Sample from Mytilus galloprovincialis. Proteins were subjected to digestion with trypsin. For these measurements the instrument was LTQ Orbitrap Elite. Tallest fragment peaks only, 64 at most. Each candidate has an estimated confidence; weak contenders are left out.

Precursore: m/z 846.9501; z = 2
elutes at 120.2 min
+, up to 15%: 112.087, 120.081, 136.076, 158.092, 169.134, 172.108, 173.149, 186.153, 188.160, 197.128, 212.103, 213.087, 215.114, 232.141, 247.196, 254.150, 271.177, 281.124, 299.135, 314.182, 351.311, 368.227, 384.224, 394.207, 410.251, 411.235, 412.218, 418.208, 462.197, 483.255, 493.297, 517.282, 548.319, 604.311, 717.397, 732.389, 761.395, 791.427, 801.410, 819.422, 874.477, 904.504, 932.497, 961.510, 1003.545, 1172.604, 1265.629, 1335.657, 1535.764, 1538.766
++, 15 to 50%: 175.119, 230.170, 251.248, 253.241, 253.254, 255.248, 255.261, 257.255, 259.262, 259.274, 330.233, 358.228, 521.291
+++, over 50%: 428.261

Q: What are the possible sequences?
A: {"[TMT6plex]-QYPNSIAFDPVGR": "99%"}

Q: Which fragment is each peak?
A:
mz,ion
112.087,imm R-NH3
120.081,imm F
136.076,imm Y
158.092,y1-NH3
169.134,internal PV-CO
175.119,y1
197.128,internal PV
212.103,internal PN
213.087,internal DP
215.114,y2-NH3
230.170,cleaved tag
232.141,y2
254.150,internal PVG
281.124,internal PNS-H2O
299.135,internal PNS
314.182,y3-NH3
330.233,a1
358.228,b1
410.251,y4-H2O
411.235,y4-NH3
412.218,internal PNSI
428.261,y4
462.197,internal YPNS
483.255,internal PNSIA
493.297,a2
521.291,b2
732.389,b4
761.395,y7
791.427,a5
801.410,b5-H2O
819.422,b5
874.477,y8
904.504,a6
932.497,b6
961.510,y9
1003.545,b7
1172.604,y11
1265.629,b9
1335.657,y12

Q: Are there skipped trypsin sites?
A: No, none.

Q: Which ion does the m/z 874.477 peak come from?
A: That peak, m/z 874.477, is y8: the last 8 residues (IAFDPVGR), charge 1+.

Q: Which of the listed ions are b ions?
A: b1, b2, b4, b5, b6, b7 and b9.